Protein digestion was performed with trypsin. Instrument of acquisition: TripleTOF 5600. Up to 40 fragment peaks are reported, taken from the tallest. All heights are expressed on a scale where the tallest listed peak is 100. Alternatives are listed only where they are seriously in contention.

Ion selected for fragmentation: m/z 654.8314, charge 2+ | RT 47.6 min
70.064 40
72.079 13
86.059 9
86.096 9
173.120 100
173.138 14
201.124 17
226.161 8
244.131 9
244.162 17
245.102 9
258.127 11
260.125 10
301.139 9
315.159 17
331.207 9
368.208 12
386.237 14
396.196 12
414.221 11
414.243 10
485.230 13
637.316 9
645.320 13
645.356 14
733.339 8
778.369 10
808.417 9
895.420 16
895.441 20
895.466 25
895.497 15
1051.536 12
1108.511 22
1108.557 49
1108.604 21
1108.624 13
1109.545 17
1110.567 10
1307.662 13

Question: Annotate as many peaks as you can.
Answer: 70.064 (imm P), 72.079 (imm V), 201.124 (b2), 244.131 (internal GVS), 244.162 (y2), 315.159 (b4), 331.207 (y3), 386.237 (a5), 396.196 (y7-NH3(2+)), 414.243 (b5), 645.356 (y6), 733.339 (b8-H2O), 808.417 (y7), 895.441 (y8), 1051.536 (y10), 1108.557 (y11), 1109.545 (y11 M+1), 1110.567 (y11 M+2)

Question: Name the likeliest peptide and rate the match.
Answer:
  TVGGVSYSQVSPK (99%)

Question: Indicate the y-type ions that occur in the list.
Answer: y2, y3, y6, y7, y8, y10 and y11.

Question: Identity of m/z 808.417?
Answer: The ion y7 gives the peak at m/z 808.417; it corresponds to the last 7 residues (YSQVSPK), charge 1+.